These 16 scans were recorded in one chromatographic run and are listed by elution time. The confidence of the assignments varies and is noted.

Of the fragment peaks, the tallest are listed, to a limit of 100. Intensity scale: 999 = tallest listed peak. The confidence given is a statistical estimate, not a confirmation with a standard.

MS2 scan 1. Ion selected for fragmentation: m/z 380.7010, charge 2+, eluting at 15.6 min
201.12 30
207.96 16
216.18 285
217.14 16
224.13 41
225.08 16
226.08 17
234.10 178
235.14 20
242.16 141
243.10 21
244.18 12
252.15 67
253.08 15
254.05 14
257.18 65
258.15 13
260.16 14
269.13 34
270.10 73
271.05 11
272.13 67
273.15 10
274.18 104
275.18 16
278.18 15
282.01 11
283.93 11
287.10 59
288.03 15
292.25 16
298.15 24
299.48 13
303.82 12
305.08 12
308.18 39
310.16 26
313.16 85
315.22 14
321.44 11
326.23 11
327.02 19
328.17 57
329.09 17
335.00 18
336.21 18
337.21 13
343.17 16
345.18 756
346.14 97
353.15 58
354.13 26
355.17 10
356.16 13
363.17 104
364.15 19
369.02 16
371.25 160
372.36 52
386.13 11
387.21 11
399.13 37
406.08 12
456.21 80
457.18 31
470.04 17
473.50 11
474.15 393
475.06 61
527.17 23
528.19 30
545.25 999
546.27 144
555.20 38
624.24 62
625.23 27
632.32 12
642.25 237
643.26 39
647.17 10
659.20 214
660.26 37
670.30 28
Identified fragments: y_2 at 274.18, y_3 at 345.18, y_4 at 474.15, y_5 at 545.25, y_6 at 659.20, b_2 at 216.18, b_3 at 287.10, y_2-NH3 at 257.18, y_3-NH3 at 328.17, y_4-H2O at 456.21, y_5-H2O at 527.17, y_6-NH3 at 642.25, b_3-H2O at 269.13, b_3-NH3 at 270.10, b_4-NH3 at 399.13, y_4 M+1 at 475.06, y_5 M+1 at 546.27, y_6-NH3 M+1 at 643.26, y_6 M+1 at 660.26
Potential peptides:
- TNAEAVR: 0.90
Chemical formula: C30H53N11O12 | Neutral mass: 759.387 Da

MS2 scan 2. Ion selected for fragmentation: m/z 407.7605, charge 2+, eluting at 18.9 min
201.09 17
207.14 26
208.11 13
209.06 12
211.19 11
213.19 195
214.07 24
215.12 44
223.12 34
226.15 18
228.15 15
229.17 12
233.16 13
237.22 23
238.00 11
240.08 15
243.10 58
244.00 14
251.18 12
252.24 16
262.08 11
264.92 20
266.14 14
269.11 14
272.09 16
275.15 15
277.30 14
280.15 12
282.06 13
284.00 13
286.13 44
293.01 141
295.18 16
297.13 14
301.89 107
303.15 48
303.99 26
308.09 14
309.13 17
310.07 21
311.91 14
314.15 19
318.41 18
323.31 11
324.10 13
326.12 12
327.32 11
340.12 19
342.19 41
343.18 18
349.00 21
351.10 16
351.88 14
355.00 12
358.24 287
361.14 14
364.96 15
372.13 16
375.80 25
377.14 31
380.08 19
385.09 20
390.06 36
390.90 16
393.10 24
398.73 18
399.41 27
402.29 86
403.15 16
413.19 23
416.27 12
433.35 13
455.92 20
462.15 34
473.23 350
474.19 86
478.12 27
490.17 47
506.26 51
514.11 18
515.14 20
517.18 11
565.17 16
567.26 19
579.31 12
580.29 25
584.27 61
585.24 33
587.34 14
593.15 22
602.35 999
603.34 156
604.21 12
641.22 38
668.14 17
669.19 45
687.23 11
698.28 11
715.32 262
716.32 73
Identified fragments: y_2 at 303.15, y_3 at 402.29, y_4 at 473.23, y_5 at 602.35, y_5^2 at 301.89, y_6 at 715.32, y_6^2 at 358.24, b_2 at 213.19, b_3 at 342.19, b_4 at 413.19, y_2-NH3 at 286.13, y_5-H2O at 584.27, y_3 M+1 at 403.15, y_4 M+1 at 474.19, y_5 M+1 at 603.34, y_6 M+1 at 716.32
Potential peptides:
- VLEAVKR: 0.90
Chemical formula: C36H67N11O10 | Neutral mass: 813.506 Da

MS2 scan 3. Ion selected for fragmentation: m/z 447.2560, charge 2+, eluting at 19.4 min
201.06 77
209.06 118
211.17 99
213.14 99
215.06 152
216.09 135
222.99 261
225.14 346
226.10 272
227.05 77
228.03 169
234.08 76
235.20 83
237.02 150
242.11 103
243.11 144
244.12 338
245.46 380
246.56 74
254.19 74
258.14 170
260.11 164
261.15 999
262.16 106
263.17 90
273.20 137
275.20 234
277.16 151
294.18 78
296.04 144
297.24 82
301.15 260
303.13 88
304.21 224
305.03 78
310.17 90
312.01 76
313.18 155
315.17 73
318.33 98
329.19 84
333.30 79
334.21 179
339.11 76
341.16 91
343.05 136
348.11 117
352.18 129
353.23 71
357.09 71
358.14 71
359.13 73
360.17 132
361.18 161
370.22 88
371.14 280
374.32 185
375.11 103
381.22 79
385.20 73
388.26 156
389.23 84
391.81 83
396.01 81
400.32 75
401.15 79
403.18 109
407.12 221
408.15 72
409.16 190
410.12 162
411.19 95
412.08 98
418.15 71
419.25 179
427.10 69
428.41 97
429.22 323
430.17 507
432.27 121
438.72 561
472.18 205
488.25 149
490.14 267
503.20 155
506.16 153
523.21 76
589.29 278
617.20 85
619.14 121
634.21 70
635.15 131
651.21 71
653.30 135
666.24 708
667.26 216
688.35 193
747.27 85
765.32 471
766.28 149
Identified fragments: y_2 at 260.11, y_3 at 388.26, y_4 at 503.20, y_5 at 666.24, y_6 at 765.32, b_2 at 228.03, b_4 at 506.16, b_5 at 634.21, y_3-H2O at 370.22, b_2-NH3 at 211.17, b_4-H2O at 488.25, prec-H2O^2 at 438.72, y_5 M+1 at 667.26, y_6 M+1 at 766.28
Potential peptides:
- KVYDQLK: 0.80
Neutral mass: 892.497 Da

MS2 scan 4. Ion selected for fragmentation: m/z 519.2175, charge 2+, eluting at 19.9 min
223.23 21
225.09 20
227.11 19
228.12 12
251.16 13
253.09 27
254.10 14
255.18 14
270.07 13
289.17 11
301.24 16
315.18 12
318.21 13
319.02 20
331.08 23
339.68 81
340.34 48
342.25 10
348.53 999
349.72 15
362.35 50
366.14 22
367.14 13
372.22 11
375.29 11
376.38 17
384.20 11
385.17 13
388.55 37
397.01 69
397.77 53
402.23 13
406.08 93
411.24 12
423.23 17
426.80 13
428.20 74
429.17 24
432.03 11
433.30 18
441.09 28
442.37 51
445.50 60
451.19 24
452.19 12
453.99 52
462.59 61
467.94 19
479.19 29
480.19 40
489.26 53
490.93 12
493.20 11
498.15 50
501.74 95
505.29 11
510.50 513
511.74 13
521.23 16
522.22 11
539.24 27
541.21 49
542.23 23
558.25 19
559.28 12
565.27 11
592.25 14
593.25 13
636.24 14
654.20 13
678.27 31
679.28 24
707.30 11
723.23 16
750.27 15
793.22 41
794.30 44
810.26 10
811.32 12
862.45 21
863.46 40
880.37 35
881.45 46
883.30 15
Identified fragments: no ion series assigned
Potential peptides: none found
Neutral mass: 1036.420 Da

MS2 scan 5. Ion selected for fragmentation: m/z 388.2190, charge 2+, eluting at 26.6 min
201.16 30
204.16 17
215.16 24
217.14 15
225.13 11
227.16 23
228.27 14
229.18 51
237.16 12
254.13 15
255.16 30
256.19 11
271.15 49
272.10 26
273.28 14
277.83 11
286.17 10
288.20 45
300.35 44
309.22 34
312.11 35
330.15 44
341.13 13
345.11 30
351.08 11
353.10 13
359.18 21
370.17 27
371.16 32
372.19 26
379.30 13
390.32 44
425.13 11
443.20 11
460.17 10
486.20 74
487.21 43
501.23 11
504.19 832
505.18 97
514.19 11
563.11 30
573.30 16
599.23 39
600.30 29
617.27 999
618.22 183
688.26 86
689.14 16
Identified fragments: no ion series assigned
Potential peptides: unknown
Neutral mass: 774.423 Da

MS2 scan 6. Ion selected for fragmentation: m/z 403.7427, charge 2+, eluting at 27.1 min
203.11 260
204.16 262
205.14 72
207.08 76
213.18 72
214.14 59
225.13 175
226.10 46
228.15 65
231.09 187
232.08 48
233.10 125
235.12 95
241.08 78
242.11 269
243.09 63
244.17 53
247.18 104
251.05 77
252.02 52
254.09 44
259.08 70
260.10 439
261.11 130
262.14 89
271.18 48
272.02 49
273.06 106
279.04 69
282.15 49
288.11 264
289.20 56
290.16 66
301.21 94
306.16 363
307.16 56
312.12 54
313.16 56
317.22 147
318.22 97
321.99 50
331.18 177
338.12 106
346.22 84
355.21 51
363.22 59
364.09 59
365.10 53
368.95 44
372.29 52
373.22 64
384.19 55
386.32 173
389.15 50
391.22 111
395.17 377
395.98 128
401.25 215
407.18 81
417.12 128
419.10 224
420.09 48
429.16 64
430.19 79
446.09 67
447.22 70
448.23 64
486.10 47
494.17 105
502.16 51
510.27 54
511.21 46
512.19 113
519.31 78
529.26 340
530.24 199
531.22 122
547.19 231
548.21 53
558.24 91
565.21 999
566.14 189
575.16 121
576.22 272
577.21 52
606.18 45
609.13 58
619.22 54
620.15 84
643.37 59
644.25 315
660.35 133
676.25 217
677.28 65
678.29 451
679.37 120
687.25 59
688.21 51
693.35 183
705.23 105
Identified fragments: y_2 at 260.10, y_3 at 331.18, y_4 at 494.17, y_5 at 565.21, y_6 at 693.35, b_2 at 242.11, b_5 at 547.19, b_6 at 660.35, b_2-NH3 at 225.13, b_5-H2O at 529.26, prec-H2O^2 at 395.17, y_5 M+1 at 566.14
Potential peptides:
- LQAYALK: 0.90
Chemical formula: C38H63N9O10 | Neutral mass: 805.471 Da

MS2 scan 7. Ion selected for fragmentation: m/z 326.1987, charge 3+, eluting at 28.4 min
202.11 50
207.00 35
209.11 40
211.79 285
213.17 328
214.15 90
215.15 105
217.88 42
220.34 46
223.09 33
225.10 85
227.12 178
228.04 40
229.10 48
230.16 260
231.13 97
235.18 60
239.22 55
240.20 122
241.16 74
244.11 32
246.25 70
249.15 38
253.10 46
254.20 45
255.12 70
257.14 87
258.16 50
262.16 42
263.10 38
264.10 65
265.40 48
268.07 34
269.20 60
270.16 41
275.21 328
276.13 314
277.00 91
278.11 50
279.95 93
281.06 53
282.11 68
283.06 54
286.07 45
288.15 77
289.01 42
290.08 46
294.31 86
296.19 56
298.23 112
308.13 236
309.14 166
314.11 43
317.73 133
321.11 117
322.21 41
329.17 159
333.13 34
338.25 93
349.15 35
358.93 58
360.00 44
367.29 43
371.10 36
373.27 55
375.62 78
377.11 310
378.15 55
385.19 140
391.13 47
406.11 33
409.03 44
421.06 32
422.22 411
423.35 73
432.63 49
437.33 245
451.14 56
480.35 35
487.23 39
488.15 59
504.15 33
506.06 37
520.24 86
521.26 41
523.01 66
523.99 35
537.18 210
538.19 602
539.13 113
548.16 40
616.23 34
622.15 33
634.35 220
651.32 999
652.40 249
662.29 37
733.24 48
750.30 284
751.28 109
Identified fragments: y_2 at 275.21, y_3 at 422.22, y_4 at 537.18, y_5 at 651.32, y_6 at 750.30, b_2 at 227.12, y_2-H2O at 257.14, y_4-NH3 at 520.24, a_3 at 298.23, y_3 M+1 at 423.35, y_5 M+1 at 652.40, y_6 M+1 at 751.28
Potential peptides:
- LLVNDFKK: 0.90
Chemical formula: C46H77N11O12 | Neutral mass: 975.574 Da

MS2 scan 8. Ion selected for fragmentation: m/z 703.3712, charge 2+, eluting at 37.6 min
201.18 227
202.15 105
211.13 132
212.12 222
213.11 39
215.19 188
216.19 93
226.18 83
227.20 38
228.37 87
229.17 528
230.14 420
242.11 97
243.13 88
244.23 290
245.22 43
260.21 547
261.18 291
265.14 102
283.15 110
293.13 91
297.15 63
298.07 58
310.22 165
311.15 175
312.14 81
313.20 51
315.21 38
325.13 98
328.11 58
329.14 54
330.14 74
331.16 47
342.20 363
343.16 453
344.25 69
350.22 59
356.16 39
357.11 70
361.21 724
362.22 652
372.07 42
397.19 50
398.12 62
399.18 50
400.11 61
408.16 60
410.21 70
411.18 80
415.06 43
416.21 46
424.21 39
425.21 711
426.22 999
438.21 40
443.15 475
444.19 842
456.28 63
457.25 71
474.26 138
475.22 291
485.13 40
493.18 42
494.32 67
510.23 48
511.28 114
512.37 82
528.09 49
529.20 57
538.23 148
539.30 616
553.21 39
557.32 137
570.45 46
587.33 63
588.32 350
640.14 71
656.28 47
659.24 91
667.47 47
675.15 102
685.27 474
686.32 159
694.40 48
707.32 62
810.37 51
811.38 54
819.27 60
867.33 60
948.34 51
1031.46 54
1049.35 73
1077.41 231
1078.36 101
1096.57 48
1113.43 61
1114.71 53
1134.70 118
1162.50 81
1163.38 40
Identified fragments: no ion series assigned
Potential peptides: none found
Neutral mass: 1404.728 Da

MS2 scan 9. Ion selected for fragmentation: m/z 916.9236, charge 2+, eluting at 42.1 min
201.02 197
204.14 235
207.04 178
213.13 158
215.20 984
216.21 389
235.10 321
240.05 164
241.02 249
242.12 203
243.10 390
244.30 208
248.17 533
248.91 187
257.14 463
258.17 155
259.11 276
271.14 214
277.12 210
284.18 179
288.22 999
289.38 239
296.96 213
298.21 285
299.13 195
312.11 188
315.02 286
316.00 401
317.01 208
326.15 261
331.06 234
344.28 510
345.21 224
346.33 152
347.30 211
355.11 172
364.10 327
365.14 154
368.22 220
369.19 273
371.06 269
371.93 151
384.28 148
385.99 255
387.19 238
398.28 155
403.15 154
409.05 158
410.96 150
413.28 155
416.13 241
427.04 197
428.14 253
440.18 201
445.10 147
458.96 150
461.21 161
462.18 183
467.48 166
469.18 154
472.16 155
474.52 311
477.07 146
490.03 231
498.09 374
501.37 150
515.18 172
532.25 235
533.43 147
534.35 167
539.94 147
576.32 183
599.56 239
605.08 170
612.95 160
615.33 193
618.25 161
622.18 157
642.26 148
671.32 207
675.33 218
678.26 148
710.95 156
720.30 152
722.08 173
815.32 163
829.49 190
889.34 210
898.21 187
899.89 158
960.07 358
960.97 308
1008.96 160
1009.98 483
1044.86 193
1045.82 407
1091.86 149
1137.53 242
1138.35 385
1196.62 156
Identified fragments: no ion series assigned
Potential peptides: none found
Neutral mass: 1831.833 Da

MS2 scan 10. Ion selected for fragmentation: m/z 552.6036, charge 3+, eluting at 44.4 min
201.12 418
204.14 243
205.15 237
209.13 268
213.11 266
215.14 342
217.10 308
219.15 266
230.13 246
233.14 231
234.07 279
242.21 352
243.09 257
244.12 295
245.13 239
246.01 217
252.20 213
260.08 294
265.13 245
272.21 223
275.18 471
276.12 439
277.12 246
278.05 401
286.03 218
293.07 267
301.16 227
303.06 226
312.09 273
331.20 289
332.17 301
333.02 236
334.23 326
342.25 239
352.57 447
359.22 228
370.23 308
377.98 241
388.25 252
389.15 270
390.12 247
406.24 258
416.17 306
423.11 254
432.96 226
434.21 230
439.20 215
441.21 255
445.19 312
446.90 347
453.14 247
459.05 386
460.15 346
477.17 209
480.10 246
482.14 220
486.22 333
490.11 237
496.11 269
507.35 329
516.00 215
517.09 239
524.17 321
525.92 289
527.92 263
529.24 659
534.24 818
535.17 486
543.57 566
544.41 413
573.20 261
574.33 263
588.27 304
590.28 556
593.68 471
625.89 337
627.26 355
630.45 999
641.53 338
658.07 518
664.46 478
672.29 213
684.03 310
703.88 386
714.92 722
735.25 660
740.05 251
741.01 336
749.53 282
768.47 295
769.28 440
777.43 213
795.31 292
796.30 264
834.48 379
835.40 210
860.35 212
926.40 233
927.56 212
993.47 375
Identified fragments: no ion series assigned
Potential peptides: unidentified
Neutral mass: 1654.789 Da

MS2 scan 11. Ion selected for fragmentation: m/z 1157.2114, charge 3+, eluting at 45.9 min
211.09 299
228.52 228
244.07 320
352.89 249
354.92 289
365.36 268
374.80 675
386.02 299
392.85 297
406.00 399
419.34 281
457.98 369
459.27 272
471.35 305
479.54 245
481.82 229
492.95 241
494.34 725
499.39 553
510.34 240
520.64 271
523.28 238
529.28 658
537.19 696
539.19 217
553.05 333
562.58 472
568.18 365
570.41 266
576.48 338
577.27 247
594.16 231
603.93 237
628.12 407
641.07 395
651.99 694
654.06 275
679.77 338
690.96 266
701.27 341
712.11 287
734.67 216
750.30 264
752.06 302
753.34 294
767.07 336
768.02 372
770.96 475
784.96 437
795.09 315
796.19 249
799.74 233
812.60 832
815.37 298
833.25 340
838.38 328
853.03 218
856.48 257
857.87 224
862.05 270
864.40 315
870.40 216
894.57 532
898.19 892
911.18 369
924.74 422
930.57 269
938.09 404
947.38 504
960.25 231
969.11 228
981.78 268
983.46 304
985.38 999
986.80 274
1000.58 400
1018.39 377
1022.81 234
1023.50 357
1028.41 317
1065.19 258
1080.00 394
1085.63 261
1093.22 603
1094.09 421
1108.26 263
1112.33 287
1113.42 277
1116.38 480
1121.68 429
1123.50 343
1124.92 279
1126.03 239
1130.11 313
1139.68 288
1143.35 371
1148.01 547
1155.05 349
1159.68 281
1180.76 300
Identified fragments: no ion series assigned
Potential peptides: unidentified
Neutral mass: 3468.612 Da

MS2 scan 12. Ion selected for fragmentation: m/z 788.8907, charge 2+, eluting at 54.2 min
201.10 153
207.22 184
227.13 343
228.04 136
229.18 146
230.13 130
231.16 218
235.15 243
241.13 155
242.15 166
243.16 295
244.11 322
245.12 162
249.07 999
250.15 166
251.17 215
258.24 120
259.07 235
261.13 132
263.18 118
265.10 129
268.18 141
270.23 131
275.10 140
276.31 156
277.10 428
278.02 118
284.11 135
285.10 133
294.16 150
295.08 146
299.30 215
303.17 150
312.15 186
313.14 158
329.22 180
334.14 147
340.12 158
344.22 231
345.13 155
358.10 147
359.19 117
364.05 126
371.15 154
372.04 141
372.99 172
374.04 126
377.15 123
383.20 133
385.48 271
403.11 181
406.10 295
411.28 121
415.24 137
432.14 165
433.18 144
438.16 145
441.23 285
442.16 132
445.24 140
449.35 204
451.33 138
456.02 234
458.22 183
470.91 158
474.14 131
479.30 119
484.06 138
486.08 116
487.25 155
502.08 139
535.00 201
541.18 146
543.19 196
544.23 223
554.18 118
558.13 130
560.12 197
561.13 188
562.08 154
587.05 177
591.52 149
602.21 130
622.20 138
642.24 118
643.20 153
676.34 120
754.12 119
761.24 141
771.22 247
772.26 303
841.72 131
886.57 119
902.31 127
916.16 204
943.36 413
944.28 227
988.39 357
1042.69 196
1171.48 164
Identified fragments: y_2 at 294.16, y_3 at 441.23, y_4 at 554.18, y_8 at 943.36, y_10 at 1171.48, b_2 at 277.10, b_3 at 406.10, b_2-H2O at 259.07, a_2 at 249.07, y_8 M+1 at 944.28
Potential peptides:
- YIEEVGSMNIFFK: 0.95
Chemical formula: C74H109N15O21S | Neutral mass: 1575.767 Da

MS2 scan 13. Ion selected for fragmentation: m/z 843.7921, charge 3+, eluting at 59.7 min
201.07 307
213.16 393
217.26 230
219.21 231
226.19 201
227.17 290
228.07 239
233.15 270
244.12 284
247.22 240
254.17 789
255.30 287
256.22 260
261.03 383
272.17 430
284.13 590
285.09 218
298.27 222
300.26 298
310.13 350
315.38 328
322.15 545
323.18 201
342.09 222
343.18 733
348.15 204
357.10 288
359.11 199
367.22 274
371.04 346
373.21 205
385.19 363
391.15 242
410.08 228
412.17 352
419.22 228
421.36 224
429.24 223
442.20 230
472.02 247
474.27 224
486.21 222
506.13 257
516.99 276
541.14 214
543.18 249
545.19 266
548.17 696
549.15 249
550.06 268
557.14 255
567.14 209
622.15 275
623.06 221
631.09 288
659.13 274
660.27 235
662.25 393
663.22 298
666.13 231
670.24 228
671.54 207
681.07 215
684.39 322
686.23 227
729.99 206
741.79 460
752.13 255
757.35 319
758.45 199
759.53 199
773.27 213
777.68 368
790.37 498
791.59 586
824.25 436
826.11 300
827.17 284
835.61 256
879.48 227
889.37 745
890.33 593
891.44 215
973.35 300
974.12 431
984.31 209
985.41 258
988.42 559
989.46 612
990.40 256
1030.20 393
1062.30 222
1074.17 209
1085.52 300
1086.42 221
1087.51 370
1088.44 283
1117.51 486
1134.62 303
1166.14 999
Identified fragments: y_2 at 322.15, y_3^2 at 226.19, y_4 at 548.17, y_5 at 662.25, y_6 at 790.37, y_7 at 889.37, y_8 at 988.42, y_9 at 1087.51, y_16^2 at 973.35, b_2 at 201.07, b_4 at 385.19, y_6-NH3 at 773.27, a_4 at 357.10, y_4 M+1 at 549.15, y_9 M+1 at 1088.44
Potential peptides:
- LSPSSLGLEPWKFVVVQNPEFR: 0.99
Chemical formula: C119H181N29O32 | Neutral mass: 2528.354 Da

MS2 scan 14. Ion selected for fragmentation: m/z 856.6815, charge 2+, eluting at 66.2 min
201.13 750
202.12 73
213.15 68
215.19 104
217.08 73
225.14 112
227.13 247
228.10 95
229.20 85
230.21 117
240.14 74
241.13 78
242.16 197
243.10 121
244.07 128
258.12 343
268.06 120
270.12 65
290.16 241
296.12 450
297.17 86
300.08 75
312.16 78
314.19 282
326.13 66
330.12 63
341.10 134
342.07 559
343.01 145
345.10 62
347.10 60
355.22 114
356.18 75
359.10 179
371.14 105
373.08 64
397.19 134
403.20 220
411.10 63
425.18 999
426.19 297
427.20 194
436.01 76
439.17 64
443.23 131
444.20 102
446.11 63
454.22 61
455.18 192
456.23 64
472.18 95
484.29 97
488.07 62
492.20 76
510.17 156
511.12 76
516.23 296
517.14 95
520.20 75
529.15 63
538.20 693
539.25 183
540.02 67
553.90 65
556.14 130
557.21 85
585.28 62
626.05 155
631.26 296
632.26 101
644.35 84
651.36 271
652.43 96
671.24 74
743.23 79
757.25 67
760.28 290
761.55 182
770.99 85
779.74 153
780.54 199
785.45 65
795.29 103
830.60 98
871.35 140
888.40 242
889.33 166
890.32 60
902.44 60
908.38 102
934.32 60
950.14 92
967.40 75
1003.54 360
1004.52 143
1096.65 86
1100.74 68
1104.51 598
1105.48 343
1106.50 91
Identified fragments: no ion series assigned
Potential peptides: no confident match
Neutral mass: 1711.348 Da

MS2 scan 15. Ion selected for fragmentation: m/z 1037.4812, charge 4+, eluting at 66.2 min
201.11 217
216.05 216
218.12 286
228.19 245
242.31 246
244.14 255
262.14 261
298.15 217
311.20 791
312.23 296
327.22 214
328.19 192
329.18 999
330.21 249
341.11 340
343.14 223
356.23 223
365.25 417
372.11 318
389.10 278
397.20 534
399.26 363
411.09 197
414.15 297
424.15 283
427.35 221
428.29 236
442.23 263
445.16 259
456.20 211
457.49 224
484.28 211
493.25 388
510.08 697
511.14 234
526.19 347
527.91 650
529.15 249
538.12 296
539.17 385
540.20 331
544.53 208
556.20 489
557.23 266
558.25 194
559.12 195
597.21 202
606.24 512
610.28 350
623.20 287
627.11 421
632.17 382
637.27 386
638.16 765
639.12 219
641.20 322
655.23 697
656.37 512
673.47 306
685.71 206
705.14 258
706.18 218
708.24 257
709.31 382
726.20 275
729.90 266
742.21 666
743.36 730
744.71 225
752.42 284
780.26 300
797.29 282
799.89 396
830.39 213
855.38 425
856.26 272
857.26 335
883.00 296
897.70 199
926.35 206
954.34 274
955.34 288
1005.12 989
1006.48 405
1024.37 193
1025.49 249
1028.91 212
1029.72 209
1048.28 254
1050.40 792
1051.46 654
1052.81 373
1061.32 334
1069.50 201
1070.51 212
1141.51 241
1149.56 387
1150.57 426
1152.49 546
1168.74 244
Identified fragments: no ion series assigned
Potential peptides: none found
Neutral mass: 4145.896 Da

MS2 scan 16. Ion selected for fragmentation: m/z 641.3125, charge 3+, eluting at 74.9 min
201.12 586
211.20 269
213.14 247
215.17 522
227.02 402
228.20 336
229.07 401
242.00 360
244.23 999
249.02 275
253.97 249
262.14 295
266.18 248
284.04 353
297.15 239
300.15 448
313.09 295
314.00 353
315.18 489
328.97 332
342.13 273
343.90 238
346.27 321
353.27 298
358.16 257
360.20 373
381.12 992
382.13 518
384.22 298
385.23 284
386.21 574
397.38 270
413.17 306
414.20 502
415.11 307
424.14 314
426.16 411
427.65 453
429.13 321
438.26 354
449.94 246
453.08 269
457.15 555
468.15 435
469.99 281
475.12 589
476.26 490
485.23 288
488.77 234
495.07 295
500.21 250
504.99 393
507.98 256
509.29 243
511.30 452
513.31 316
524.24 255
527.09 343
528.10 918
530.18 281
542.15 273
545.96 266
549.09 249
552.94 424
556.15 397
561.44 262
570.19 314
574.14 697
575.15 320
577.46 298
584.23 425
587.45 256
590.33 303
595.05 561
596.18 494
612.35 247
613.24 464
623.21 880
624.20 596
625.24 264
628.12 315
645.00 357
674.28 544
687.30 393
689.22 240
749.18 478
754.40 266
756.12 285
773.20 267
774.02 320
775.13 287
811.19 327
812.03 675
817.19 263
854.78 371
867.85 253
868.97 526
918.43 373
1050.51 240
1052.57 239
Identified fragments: no ion series assigned
Potential peptides: no reliable match
Neutral mass: 1920.916 Da

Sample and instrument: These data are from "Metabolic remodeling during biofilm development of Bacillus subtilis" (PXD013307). The sample analysed here came from Bacillus subtilis subsp. subtilis NCIB 3610 = ATCC 6051 = DSM 10. Sample conditions: strain: NCIB 3610; material: pellicle biofilm cells; time: 28 h. The peptides result from digestion with trypsin. Fragmentation | HCD. Fragment masses are of low resolution, good to about 0.5 m/z.